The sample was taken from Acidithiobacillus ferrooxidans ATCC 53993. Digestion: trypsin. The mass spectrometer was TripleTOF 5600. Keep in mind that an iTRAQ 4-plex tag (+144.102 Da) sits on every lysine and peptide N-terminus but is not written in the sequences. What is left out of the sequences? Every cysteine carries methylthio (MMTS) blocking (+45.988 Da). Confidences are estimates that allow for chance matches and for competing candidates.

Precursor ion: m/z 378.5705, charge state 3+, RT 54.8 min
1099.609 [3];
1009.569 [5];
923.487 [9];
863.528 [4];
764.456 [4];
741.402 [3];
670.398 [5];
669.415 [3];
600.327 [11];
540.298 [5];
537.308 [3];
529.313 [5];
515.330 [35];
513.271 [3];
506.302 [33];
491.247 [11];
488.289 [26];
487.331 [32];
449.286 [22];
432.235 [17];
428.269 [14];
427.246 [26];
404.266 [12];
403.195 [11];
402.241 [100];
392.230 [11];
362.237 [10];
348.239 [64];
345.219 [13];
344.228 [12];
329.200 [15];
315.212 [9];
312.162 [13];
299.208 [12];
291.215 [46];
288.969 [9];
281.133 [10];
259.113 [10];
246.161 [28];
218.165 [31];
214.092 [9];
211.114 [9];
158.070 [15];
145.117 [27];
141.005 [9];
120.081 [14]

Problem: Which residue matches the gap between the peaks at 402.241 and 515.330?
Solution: Here the gap is 113.089, a match for leucine or isoleucine (L/I) with its residue mass of 113.084.

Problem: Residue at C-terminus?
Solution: Lysine, written K.

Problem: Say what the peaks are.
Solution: 402.241 = b3; 348.239 = y2; 291.215 = y1; 515.330 = b4; 506.302 = y4; 218.165 = a1; 246.161 = b1; 488.289 = y4-H2O; 449.286 = y3

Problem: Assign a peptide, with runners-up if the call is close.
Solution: {"TVGIIGTGK": "secure"}

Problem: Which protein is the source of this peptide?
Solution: 2-hydroxyacid dehydrogenase (DN052_12005, A0A2W1K2T7), residues 145 to 153.

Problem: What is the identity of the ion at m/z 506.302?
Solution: m/z 506.302 is assigned as y4, that is, the last 4 residues (GTGK), charge 1+.